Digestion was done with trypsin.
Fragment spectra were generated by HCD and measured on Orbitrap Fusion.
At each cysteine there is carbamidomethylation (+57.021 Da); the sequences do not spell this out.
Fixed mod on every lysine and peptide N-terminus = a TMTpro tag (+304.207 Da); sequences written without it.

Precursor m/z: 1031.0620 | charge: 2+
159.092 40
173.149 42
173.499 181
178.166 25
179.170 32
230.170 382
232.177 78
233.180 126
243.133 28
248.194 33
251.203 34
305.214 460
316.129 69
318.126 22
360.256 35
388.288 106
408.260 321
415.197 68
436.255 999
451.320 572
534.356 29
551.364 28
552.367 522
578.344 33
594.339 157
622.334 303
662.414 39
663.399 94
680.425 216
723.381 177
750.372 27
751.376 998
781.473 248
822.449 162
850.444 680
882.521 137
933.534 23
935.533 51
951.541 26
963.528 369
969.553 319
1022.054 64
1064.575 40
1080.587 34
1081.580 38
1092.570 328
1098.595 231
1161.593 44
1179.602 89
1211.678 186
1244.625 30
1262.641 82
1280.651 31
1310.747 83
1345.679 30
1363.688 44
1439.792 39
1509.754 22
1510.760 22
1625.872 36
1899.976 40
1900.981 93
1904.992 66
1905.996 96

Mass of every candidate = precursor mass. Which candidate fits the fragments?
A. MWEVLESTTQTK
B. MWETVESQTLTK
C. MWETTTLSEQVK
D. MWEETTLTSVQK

MWEVLESTTQTK, option A. b and y ions matched: 20 for A, 9 for B, 7 for C and 7 for D.

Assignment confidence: 0.99
Identified fragments: y1 = 451.320; y2 = 552.367; y3 = 680.425; y4 = 781.473; y5 = 882.521; y6 = 969.553; y7 = 1098.595; y8 = 1211.678; y9 = 1310.747; y10 = 1439.792; y11 = 1625.872; b1 = 436.255; b2 = 622.334; b3 = 751.376; b4 = 850.444; b5 = 963.528; b6 = 1092.570; b7 = 1179.602; b8 = 1280.651; b10 = 1509.754; y2-18 = 534.356; y3-18 = 662.414; y3-17 = 663.399; y6-18 = 951.541; y7-18 = 1080.587; b7-18 = 1161.593; b8-18 = 1262.641; b9-18 = 1363.688; a1 = 408.260; a2 = 594.339; a3 = 723.381; a4 = 822.449; a5 = 935.533; a6 = 1064.575; parent-18^2 = 1022.054; LE internal = 243.133; WE internal = 316.129; EST internal = 318.126; WEV internal = 415.197; immonium W = 159.092; tag ion = 305.214; b10 isotope = 1510.760